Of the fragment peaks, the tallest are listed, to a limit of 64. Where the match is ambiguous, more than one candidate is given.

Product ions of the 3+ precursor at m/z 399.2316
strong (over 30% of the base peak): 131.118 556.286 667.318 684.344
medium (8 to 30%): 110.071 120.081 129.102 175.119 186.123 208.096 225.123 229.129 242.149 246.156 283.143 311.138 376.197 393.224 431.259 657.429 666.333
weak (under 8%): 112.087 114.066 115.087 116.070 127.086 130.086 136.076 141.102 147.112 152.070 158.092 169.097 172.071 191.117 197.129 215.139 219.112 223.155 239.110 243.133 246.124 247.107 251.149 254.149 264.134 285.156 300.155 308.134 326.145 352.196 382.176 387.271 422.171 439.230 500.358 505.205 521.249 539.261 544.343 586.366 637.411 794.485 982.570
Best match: NVSTHLIGNIK
Probability correct: 99%
Alternatives: none found
Molecular formula: C52H90N16O16
Calculated monoisotopic mass: 1194.6721 Da
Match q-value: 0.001
Neutral mass: 1194.673 Da
Order not fixed by the main ion series: N1-V2, S3-T4, G8-I10
Labelled peaks:
ion	m/z
y1	147.112
y4	431.259
y5	544.343
y6	657.429
y7	794.485
y9	982.570
b5	539.261
y1-H2O	129.102
y1-NH3	130.086
b3-H2O	283.143
b5-H2O	521.249
a2	186.123
precursor-H2O+++	393.224
imm. H	110.071

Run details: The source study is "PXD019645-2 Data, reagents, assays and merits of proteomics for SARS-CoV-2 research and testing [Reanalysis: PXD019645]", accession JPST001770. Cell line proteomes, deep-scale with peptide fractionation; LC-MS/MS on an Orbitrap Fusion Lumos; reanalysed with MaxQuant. The digesting enzyme was trypsin. Acquired on Orbitrap Fusion Lumos.